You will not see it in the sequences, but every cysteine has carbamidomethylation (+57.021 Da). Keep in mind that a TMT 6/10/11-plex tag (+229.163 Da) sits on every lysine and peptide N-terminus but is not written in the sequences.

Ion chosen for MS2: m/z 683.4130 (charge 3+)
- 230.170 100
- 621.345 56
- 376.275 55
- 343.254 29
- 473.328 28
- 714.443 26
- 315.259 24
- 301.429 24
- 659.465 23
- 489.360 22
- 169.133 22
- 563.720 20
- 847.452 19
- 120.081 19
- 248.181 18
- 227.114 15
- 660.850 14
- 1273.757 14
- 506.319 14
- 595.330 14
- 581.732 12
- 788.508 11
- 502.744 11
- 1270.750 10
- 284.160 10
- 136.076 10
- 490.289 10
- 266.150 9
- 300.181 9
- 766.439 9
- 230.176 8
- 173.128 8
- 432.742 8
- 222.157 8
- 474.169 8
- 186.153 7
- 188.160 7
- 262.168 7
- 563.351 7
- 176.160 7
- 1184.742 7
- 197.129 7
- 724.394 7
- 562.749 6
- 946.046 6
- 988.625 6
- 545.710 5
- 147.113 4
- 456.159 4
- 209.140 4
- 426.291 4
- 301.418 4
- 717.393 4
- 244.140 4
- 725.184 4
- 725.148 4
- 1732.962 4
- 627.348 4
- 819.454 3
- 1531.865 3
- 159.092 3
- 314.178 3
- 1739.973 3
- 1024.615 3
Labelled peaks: y1 +K (376.275), y2 +L (489.360), y4 +GL (659.465), y5 +E (788.508), y7 +SL (988.625), y9 +PV (1184.742), y11++ +SR (714.443), b1 +L (343.254), b2 +Y (506.319), b3 +D (621.345), b5++ +SR (432.742), b5-NH3 (847.452), a1 (315.259), parent++ (1024.615), internal PVS-H2O (266.150), internal PVS (284.160), Imm-Y (136.076), cleaved tag (230.170)
Sequences that fit:
1) LYDSRPVSLEGLLK [firm]
Precursor mass error: +4.3 ppm
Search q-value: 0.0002
Organism: Mus musculus
Precursor neutral mass: 2047.217 Da
Order taken from the database: S4-R5, P6-V7, S8-L9, G11-L12

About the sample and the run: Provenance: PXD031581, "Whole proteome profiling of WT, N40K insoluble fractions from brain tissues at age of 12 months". The sample derives from Mus musculus. The sample: run type: fraction series; material: hippocampus; time: 12 months of age; extract: RIPA-insoluble fraction (8 M urea, 2% SDS); tmt mix: wild type and N40K transgenic; fraction: 25. The proteins underwent trypsin digestion. Mass spectrometer Q Exactive HF, fragmentation HCD.